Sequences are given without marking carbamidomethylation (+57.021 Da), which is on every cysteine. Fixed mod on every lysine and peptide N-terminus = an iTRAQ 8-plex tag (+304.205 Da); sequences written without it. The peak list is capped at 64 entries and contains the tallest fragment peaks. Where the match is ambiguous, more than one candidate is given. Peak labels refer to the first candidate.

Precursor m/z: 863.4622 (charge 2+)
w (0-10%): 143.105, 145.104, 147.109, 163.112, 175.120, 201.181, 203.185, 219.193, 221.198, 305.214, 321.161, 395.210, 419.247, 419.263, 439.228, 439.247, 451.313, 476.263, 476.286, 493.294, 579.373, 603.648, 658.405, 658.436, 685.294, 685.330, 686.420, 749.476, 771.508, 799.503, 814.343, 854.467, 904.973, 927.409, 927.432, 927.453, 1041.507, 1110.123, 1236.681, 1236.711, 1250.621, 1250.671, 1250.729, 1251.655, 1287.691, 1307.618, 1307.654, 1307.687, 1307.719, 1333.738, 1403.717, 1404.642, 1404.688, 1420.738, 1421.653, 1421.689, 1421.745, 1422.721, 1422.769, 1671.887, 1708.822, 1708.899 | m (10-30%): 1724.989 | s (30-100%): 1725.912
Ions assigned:
175.120  y1
439.228  y3
685.294  y5
814.343  y6
927.432  y7
1250.621  y10
1307.654  y11
419.263  b1
476.286  b2
686.420  b4
799.503  b5
1287.691  b9
321.161  y2-17
771.508  a5
854.467  precursor-18(2+)
1725.912  precursor
305.214  intact tag
Proposed peptide: NGPIILEMDTYR
Est. probability: 80%
Other candidates: NGPLILEMDTYR - 20%
The sequence fits with Ile and with Leu.
Precursor neutral mass: 1724.910 Da

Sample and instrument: The specimen is from Arachis hypogaea. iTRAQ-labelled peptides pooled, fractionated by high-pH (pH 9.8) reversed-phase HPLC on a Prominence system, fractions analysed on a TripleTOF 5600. Experimental condition: run type: fraction series; material: shell; extract: high-pH reversed-phase peptide fraction; itraq channels: mixed treatment conditions. The protease used was trypsin. The measurements were made on TripleTOF 5600.